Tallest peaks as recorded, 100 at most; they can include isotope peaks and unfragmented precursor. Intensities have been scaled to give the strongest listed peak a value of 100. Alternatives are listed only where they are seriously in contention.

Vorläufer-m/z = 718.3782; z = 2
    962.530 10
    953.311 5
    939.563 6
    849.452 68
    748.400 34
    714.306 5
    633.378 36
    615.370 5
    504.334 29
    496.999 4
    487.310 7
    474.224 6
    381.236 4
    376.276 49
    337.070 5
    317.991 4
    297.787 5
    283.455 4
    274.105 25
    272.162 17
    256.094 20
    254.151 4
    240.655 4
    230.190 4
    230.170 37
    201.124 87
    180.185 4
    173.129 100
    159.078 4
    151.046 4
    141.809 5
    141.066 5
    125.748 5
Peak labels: 376.276 -> y1 +K[+229.1629]; 504.334 -> y2 +Q; 633.378 -> y3 +E; 748.400 -> y4 +D; 849.452 -> y5 +T; 962.530 -> y6 +I; 201.124 -> b2 +SL; 272.162 -> b3 +A; 474.224 -> b5 +SD; 487.310 -> y2-NH3; 615.370 -> y3-H2O; 254.151 -> b3-H2O; 173.129 -> a2; 141.066 -> int. AS-H2O; 159.078 -> int. AS; 256.094 -> int. ASD-H2O; 274.105 -> int. ASD; 230.170 -> tag ion
Possible identities:
1. SLASDITDEQK[+229.1629] - almost certain
Formula: C57[13C]4H103N14[15N]O24
Calculated monoisotopic mass: 1434.7405 Da
Explained intensity: 89%
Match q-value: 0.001
Taxon: Homo sapiens
Precursor neutral mass: 1434.742 Da
Residues whose order the peaks leave open: S1-L2, S4-D5

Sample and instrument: Sample from Homo sapiens. Sample details: material: lysate mix of HEK293, K-562, HepG2 cells and placenta; method: kinobeads pull-down, TMT labelled. Protease: trypsin.